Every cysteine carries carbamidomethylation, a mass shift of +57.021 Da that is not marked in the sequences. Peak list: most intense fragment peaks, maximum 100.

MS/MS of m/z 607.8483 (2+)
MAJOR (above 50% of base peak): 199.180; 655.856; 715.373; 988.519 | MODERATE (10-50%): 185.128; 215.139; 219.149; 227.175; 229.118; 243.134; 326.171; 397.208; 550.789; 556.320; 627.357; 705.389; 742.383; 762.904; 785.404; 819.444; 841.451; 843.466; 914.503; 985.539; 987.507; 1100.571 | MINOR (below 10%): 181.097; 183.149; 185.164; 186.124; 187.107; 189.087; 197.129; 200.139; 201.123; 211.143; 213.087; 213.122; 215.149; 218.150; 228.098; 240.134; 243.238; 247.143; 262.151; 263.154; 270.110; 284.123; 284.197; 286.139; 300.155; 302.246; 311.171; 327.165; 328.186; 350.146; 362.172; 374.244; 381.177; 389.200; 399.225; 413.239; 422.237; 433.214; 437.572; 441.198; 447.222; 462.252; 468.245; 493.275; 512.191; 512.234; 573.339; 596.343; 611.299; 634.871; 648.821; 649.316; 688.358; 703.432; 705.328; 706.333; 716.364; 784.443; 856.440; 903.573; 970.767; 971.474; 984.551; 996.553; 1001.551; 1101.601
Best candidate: IIFVDAPNAVR
ID confidence: near certain
Mods: none
Formula: C56H91N15O15
Monoisotopic mass: 1213.6819 Da
Share of listed intensity explained: 30%
Bonds covered: 6 of 10
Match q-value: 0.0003
Taxon: Chaetomium thermophilum
Order not shown by the fragments: P7-R11
Peaks accounted for: a_2 (199.18), b_2 (227.18), int(DAP) (284.12), int(VDA) (286.14), int(FVD) (362.17), b_3 (374.24), y_5 (556.32), y_6 (627.36), y_7 (742.38), y_8 (841.45), y_9 (988.52), y_10 (1101.60)
Probable second peptide in the scan: ALIDVPLDAAKPETGGVR, 3+, precursor 608.01. Ions: b_2 (185.13), b_4 (413.24), y_7 (715.37), y_8 (843.47), y_9 (914.50), y_10 (985.54), y_11 (1100.57)

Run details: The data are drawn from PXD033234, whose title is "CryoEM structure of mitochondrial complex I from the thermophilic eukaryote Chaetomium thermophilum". The origin of the sample is Thermochaetoides thermophila. The peptides result from digestion with trypsin. Mass spectrometer Orbitrap Fusion Lumos, fragmentation HCD.